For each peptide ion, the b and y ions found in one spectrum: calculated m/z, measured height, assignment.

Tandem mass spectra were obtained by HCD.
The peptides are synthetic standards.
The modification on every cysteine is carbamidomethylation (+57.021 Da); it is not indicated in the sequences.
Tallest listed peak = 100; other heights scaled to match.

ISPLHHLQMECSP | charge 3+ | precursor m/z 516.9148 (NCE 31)
116.071 100 y1
201.123 20 b2
203.103 17 y2
298.176 2 b3
363.133 2 y3
463.764 18 b8^2+
529.284 11 b9^2+
548.319 3 b5
593.805 28 b10^2+
673.821 6 b11^2+
685.378 8 b6
717.337 1 b12^2+
798.462 7 b7
926.521 9 b8
1057.561 3 b9
1186.604 5 b10

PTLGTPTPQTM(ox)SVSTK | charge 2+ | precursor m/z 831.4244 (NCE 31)
147.113 24 y1
199.108 58 b2
312.192 12 b3
335.193 19 y3
369.213 16 b4
470.261 28 b5
497.747 14 y9^2+
596.798 24 y11^2+
668.361 12 b7
732.374 9 y14^2+
769.376 19 y7
994.487 62 y9
1192.588 100 y11
1350.657 17 y13

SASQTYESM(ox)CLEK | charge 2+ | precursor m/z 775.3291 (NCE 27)
147.113 13 y1
159.076 43 b2
246.108 17 b3
276.155 19 y2
374.167 25 b4
475.215 21 b5
696.294 36 y11^2+
696.305 36 y5
767.321 20 b7
783.338 55 y6
912.380 85 y7
1075.443 100 y8
1176.491 100 y9
1304.550 14 y10

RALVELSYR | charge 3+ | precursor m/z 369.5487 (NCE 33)
175.119 100 y1
228.146 18 b2
338.182 19 y2
341.230 85 b3
425.214 91 y3
440.298 63 b4
538.298 50 y4
569.341 57 b5
667.341 26 y5

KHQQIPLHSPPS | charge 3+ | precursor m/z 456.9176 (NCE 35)
106.050 68 y1
197.614 8 b3^2+
203.103 98 y2
261.643 18 b4^2+
266.161 18 b2
300.155 100 y3
318.185 17 b5^2+
366.711 7 b6^2+
367.695 10 y7^2+
394.220 8 b3
423.253 6 b7^2+
491.783 29 b8^2+
522.278 41 b4
535.299 57 b9^2+
583.825 20 b10^2+
632.352 8 b11^2+
734.383 30 y7
845.499 10 b7